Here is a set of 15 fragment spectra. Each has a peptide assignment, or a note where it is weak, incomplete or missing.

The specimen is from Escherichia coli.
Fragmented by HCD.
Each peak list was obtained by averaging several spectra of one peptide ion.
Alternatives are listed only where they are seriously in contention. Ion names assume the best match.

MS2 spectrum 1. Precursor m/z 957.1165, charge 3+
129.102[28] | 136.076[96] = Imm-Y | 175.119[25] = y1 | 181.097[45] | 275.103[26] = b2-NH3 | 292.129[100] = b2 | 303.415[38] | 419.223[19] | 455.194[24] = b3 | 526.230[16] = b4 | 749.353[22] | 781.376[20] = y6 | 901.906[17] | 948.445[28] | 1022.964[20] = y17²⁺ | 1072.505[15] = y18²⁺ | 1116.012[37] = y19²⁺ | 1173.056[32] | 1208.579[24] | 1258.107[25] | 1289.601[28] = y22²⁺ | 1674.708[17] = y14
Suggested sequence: YQYALSVLEKPM[Oxidation]DFTGNDTYNLDR, 90%
Protein: Tail-specific protease (prc, P23865)

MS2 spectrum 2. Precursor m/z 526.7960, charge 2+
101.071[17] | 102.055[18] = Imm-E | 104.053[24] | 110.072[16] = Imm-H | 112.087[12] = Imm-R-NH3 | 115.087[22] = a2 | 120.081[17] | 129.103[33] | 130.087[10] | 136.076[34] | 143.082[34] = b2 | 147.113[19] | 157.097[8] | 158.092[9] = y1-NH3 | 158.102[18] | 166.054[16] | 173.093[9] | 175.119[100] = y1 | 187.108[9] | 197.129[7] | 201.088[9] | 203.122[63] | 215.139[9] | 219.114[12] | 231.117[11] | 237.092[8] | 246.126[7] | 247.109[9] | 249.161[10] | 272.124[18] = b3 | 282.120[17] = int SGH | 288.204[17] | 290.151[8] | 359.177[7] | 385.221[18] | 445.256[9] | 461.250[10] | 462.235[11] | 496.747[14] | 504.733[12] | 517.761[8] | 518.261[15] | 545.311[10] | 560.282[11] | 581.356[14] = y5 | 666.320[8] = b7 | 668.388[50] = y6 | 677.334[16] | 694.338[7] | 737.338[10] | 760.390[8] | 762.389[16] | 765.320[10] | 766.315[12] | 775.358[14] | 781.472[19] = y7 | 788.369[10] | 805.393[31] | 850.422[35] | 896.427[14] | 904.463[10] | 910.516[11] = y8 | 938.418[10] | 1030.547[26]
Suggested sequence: AAEISGHIVR, 99%
Protein: Biotin carboxyl carrier protein of acetyl-CoA carboxylase (accB, P0ABD8)

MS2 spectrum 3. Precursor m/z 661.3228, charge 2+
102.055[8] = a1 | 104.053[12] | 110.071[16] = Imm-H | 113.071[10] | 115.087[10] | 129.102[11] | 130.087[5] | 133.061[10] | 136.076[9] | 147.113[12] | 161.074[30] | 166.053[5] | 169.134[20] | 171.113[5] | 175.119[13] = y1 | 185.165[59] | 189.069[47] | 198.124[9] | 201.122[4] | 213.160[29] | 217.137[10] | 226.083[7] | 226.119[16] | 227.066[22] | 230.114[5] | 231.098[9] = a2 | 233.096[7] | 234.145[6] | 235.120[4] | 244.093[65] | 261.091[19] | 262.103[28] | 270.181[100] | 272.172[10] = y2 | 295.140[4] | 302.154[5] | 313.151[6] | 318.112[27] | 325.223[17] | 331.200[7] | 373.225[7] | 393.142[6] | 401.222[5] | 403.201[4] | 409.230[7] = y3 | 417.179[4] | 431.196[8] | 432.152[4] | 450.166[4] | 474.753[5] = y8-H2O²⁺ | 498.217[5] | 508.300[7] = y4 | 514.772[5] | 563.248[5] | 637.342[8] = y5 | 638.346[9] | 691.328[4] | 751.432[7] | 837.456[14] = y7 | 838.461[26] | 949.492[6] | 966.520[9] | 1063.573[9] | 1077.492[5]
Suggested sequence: EEPQ[Deamidated]SIEVHPR, 90%
Protein: HTH-type transcriptional repressor PurR (purR, P0ACP7)

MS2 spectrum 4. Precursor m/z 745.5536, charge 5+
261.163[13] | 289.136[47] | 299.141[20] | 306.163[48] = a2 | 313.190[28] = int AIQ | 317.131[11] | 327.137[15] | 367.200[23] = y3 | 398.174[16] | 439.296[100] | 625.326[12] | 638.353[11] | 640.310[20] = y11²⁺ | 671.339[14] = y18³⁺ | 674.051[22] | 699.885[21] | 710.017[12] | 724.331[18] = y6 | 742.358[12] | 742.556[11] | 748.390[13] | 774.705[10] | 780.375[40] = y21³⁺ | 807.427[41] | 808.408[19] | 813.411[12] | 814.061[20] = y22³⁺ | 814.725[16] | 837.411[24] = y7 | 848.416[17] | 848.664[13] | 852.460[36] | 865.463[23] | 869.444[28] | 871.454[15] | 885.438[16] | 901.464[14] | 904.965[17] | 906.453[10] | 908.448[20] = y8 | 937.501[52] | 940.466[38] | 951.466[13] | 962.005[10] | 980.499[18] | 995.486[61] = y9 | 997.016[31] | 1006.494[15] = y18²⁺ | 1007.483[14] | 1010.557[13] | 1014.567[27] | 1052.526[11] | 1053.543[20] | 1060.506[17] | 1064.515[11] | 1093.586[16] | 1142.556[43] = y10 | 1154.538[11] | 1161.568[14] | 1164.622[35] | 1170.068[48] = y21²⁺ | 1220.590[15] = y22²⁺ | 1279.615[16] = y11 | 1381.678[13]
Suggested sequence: WFN[Deamidated]ADKGFGFITPDDGSKDVFVHFSAIQNDGYK, 90%
Protein: Cold shock protein CspA (cspA, P0A9X9)

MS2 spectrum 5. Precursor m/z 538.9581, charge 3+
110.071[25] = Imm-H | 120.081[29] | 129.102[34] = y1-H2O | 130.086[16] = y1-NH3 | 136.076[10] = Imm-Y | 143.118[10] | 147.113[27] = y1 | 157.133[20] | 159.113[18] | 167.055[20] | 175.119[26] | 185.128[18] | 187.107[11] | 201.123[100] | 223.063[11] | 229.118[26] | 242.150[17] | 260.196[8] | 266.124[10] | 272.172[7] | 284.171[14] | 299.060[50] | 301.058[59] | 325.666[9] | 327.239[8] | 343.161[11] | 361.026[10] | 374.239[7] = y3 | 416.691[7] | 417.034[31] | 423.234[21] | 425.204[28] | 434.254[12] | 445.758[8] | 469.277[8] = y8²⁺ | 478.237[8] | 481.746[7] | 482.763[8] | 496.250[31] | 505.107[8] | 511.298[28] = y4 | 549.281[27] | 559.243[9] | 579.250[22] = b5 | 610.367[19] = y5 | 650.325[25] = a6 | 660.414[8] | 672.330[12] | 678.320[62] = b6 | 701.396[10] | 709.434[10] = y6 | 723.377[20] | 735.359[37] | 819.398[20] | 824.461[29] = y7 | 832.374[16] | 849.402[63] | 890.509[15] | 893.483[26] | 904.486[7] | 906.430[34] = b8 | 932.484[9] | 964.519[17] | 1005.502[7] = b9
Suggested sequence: YRDGSVIDVVHQVK, 99%
Protein: Citrate lyase alpha chain (citF, P75726)

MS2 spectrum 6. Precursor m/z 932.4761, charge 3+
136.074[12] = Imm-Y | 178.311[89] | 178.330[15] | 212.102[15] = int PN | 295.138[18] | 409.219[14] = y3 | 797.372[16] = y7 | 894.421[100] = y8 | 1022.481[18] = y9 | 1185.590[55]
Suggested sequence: YPLLLDELLDPNTLYQPTATDAYR, 60%

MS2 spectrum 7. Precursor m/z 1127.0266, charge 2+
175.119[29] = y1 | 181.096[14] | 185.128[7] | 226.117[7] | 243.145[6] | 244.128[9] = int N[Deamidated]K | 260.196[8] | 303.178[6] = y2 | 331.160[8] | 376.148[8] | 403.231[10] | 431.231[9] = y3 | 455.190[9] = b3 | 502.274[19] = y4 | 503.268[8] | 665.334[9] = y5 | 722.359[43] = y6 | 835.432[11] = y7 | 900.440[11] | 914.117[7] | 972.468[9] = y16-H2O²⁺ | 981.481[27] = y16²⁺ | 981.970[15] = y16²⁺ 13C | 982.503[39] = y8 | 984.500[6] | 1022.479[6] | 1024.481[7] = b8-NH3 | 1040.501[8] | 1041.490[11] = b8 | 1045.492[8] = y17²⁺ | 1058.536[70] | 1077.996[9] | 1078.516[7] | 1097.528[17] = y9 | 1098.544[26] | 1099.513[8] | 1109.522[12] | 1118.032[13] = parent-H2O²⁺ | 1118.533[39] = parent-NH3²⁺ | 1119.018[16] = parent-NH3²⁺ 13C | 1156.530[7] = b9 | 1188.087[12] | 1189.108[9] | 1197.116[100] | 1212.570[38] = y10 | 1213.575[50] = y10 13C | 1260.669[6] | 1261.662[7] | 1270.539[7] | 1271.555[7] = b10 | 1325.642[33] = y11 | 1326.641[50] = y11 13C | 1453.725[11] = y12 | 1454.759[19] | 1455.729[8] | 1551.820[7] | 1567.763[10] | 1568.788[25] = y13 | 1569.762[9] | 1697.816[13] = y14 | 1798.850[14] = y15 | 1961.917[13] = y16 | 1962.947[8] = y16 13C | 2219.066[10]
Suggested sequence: YQYTEN[Deamidated]KIDDFIGYAQQR, 99%

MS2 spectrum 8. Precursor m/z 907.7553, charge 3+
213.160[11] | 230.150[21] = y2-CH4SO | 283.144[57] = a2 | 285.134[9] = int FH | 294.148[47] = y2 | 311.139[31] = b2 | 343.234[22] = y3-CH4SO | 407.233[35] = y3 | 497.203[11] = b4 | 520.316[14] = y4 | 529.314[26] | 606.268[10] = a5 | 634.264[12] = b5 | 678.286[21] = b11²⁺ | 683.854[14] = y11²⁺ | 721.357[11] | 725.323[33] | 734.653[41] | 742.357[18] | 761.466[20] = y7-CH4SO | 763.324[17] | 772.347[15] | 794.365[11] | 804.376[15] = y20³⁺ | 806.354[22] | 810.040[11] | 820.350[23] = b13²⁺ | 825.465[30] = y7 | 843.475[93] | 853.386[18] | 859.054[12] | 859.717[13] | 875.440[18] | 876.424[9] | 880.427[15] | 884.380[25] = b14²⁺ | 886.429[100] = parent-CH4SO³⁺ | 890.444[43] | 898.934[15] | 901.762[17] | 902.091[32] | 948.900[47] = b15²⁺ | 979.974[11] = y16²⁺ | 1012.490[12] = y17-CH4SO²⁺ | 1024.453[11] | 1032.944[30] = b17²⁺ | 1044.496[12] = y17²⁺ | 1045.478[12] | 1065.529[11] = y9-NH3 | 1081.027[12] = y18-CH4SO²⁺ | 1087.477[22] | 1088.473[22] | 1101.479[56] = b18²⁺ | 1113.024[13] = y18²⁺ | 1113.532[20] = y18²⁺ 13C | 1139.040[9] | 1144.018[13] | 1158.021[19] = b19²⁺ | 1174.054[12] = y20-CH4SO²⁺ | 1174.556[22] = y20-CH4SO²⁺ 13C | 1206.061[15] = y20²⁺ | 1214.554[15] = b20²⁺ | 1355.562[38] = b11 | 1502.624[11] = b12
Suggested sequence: YFADHETGRYDFHQEPAHILM[Oxidation]K, 99%
Protein: Phosphoribosylformylglycinamidine synthase (purL, P15254)

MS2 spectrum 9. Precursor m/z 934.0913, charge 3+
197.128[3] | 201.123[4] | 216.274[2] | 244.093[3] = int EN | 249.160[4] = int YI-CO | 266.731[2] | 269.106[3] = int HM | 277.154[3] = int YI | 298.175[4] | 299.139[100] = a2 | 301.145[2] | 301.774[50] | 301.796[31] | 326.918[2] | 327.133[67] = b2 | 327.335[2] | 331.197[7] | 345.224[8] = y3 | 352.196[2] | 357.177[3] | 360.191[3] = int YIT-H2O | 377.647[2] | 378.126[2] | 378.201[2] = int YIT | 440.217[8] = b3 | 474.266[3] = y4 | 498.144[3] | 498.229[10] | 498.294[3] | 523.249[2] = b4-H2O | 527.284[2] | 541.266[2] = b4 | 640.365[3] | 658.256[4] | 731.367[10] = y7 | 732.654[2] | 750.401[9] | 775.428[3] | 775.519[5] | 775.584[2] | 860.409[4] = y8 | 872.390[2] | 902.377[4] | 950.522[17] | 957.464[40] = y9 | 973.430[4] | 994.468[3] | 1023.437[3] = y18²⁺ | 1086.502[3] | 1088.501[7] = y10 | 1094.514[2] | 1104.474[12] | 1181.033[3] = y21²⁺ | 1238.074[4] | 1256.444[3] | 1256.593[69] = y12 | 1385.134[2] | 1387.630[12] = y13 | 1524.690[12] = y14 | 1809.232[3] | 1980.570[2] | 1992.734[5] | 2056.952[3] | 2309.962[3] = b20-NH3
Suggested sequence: YYITTLN[Deamidated]ENYHMPAMPEGAEEGIR, 55%; YYITTLNEN[Deamidated]YHMPAMPEGAEEGIR, 45%
Too few site-determining ions to place the modification firmly.
Protein: Pyruvate dehydrogenase E1 component (aceE, P0AFG8)

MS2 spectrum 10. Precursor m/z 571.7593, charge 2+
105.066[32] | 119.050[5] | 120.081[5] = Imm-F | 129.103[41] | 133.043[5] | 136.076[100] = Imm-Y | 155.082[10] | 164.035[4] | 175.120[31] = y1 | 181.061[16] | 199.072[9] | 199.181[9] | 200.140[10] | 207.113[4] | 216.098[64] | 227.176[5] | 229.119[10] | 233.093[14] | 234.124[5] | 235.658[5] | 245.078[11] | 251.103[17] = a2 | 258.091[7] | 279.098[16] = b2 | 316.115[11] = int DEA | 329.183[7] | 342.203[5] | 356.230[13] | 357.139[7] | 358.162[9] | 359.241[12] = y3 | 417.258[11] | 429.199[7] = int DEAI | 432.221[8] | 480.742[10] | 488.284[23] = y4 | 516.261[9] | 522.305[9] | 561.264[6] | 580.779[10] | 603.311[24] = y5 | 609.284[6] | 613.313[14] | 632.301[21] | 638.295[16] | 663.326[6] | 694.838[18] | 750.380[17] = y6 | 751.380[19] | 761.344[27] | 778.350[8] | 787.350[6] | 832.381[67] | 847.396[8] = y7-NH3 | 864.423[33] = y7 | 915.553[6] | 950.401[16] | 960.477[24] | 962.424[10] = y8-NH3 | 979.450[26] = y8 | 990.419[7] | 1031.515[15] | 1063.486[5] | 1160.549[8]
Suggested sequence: YDNFDEAIR, 99%

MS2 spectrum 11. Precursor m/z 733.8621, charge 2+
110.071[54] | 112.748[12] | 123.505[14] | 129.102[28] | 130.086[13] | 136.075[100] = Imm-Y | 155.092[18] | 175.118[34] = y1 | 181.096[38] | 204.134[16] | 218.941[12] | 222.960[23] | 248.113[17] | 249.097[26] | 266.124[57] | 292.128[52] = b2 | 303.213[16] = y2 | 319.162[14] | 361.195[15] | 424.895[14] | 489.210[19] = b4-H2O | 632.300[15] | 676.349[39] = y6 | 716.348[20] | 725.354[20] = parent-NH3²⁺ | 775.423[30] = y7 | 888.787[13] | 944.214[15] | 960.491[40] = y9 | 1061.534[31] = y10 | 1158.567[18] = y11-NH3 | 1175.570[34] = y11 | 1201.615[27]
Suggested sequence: YQNTGQVC[Carbamidomethyl]AAAKR, 99%
Protein: Succinate semialdehyde dehydrogenase [NAD(P)+] Sad (sad, P76149)

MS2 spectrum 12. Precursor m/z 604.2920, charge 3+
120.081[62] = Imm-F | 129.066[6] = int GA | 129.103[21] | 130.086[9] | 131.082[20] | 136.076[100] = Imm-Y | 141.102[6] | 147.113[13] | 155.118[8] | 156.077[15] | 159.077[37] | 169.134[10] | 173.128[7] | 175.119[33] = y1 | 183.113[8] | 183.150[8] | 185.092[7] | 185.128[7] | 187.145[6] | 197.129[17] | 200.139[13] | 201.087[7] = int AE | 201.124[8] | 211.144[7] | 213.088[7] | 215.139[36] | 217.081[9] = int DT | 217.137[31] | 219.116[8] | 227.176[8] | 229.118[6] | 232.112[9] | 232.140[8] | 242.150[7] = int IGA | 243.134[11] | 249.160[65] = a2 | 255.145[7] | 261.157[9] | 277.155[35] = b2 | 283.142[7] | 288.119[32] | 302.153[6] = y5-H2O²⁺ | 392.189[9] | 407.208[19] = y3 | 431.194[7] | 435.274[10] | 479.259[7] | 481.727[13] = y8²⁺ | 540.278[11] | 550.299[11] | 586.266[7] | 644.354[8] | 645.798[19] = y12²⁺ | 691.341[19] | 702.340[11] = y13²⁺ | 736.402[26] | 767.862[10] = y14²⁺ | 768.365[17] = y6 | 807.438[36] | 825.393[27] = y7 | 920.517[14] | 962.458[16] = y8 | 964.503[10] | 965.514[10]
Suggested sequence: YLMIGAAEHGFVDTMR, 99%

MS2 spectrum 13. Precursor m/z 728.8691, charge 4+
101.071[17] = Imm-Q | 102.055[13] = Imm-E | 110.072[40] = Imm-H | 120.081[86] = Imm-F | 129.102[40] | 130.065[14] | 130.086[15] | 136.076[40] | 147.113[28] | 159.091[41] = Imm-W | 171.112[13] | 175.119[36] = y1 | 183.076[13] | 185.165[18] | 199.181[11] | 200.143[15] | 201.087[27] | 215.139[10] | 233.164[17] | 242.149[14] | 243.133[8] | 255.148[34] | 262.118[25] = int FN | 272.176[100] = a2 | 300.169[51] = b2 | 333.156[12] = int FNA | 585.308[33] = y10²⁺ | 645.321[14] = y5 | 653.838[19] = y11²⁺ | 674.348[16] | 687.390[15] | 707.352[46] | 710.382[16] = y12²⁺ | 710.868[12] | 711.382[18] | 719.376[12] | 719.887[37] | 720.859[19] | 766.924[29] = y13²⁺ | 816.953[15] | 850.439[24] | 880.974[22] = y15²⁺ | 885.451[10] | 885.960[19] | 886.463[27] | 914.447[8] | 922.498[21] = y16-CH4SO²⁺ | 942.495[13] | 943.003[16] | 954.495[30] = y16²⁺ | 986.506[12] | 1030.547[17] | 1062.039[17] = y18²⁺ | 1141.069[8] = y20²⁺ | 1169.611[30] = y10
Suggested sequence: WLFNASASQM[Oxidation]EVLIHPQSVIHSM[Oxidation]VR, 98%
Protein: 1-deoxy-D-xylulose 5-phosphate reductoisomerase (dxr, P45568)

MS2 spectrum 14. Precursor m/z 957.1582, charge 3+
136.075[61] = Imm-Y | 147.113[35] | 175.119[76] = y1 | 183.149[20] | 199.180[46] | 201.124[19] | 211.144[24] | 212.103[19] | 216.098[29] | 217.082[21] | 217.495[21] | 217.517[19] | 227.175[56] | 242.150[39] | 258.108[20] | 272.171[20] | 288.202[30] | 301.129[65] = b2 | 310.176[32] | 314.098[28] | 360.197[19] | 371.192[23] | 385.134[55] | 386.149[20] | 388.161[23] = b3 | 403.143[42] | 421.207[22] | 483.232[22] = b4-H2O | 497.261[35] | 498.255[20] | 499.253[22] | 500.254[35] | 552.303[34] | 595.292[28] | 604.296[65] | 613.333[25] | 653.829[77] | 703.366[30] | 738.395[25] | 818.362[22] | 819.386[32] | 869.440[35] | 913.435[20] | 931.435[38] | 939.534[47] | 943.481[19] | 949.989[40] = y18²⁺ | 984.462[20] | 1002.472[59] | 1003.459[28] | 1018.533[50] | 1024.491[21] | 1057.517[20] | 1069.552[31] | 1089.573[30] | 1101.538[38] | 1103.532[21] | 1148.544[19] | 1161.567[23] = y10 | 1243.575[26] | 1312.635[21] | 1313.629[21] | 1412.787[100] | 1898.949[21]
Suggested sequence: YHSLVGSNIPAGLTINAHFNGMVMAVR, 60%

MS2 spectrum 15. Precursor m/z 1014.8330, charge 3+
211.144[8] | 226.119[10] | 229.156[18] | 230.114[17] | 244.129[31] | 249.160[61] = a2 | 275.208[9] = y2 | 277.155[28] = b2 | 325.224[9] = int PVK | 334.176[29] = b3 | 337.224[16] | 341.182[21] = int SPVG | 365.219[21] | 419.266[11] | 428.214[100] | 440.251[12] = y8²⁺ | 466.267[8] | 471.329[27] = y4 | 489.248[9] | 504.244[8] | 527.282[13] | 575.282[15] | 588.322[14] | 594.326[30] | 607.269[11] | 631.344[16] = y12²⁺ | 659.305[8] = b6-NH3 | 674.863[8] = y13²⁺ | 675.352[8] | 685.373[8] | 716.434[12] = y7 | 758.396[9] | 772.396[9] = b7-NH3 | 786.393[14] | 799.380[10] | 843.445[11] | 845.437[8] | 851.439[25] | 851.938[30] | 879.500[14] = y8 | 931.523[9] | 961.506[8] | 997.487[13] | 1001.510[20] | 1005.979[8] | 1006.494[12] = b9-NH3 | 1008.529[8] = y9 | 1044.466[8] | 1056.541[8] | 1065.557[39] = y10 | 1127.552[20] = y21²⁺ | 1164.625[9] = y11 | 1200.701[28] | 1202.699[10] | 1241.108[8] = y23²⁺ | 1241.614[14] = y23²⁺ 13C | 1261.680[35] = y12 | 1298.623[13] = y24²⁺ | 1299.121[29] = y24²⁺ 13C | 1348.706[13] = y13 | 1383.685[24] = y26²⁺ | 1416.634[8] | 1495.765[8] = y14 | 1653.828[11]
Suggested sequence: YLGIDNISFNHDGTFSPVGEYSSAPVKK, 99%